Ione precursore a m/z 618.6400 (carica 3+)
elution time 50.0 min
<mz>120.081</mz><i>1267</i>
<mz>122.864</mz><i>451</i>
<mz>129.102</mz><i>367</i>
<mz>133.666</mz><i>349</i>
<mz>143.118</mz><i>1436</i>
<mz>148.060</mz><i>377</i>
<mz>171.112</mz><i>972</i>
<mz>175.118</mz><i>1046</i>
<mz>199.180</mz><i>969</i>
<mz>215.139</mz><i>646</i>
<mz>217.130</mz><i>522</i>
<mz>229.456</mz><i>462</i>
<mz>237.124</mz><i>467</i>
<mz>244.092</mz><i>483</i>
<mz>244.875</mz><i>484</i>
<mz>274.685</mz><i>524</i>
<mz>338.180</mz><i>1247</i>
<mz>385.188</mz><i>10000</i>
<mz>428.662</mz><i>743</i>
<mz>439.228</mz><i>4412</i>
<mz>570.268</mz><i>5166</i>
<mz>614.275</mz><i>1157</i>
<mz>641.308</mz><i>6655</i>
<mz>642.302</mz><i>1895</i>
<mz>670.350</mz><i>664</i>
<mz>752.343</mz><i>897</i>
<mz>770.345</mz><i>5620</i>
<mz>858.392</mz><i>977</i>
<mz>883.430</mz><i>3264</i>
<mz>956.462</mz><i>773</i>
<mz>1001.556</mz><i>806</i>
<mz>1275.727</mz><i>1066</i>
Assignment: AVAEN(deam)QPFLIEAMTYR [65%]; else AVAENQ(deam)PFLIEAMTYR [35%]
Neutral mass: 1852.898 Da
Peak identities (top candidate):
<mz>120.081</mz><i>1267</i> imm(F)
<mz>122.864</mz><i>451</i> none
<mz>129.102</mz><i>367</i> none
<mz>133.666</mz><i>349</i> none
<mz>143.118</mz><i>1436</i> a2
<mz>148.060</mz><i>377</i> none
<mz>171.112</mz><i>972</i> b2
<mz>175.118</mz><i>1046</i> y1
<mz>199.180</mz><i>969</i> none
<mz>215.139</mz><i>646</i> none
<mz>217.130</mz><i>522</i> none
<mz>229.456</mz><i>462</i> none
<mz>237.124</mz><i>467</i> none
<mz>244.092</mz><i>483</i> internal N(deam)Q
<mz>244.875</mz><i>484</i> none
<mz>274.685</mz><i>524</i> none
<mz>338.180</mz><i>1247</i> y2
<mz>385.188</mz><i>10000</i> none
<mz>428.662</mz><i>743</i> none
<mz>439.228</mz><i>4412</i> y3
<mz>570.268</mz><i>5166</i> y4
<mz>614.275</mz><i>1157</i> b6
<mz>641.308</mz><i>6655</i> y5
<mz>642.302</mz><i>1895</i> none
<mz>670.350</mz><i>664</i> none
<mz>752.343</mz><i>897</i> y6-H2O
<mz>770.345</mz><i>5620</i> y6
<mz>858.392</mz><i>977</i> b8
<mz>883.430</mz><i>3264</i> y7
<mz>956.462</mz><i>773</i> none
<mz>1001.556</mz><i>806</i> none
<mz>1275.727</mz><i>1066</i> none

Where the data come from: Sample from Homo sapiens. The sample was digested using trypsin. Fragmentation used: HCD.